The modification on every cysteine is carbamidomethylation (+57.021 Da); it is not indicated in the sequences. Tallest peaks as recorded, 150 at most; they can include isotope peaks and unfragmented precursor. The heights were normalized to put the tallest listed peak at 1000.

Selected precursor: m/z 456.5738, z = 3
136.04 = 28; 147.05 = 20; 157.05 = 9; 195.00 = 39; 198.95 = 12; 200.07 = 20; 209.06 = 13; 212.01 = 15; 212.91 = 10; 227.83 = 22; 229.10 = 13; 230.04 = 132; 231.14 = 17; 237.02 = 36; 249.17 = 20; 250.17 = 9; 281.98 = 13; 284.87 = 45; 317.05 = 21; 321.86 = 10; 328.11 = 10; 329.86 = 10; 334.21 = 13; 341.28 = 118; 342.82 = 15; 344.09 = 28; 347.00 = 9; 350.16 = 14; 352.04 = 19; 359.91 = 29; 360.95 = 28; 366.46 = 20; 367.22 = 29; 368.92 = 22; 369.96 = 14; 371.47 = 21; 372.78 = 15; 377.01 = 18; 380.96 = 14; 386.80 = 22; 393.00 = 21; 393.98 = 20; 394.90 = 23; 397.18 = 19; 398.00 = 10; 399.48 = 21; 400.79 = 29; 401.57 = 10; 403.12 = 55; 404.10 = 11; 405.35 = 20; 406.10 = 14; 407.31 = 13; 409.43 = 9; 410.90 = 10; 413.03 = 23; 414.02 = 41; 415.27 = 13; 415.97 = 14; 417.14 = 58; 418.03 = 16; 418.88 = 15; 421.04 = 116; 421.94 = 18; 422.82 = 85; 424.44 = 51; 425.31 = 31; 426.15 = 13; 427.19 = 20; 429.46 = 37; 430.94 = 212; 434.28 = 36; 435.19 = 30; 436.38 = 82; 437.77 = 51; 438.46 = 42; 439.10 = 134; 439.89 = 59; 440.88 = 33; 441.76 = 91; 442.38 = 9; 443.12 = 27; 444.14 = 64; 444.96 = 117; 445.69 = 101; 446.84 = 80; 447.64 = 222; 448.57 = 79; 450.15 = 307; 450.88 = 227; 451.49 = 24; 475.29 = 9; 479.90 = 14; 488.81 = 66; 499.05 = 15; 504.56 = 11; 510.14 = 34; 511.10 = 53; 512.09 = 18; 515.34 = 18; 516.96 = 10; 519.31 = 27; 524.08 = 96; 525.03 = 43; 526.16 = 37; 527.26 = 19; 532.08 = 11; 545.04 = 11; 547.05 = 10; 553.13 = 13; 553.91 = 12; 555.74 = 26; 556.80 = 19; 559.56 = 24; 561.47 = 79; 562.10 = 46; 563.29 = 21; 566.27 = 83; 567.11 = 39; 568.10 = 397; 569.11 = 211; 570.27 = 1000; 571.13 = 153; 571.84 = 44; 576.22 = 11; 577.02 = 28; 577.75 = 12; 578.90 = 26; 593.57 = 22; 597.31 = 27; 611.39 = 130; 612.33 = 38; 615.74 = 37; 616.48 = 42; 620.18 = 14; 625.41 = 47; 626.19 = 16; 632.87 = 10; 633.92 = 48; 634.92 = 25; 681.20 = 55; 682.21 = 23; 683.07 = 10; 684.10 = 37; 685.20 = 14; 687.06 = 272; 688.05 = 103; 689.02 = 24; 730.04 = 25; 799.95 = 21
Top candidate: HVTGEYIGGHAVK
Estimated confidence: 0.50
Runners-up: HVTGEYLGGHAVK (confidence 0.50)
Leucine and isoleucine cannot be told apart here.
Assigned peaks under the best match:
237.02 b2
317.05 y3
341.28 y7^2
422.82 y8^2
511.10 y5
512.09 y5 13C
524.08 b5
525.03 b5 13C
566.27 y11^2
568.10 y6
611.39 b12^2
681.20 y7
682.21 y7 13C
687.06 b6
688.05 b6 13C

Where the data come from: Enzyme: trypsin. The fragments were produced by CID. The fragment scans are low resolution (about ±0.5 m/z).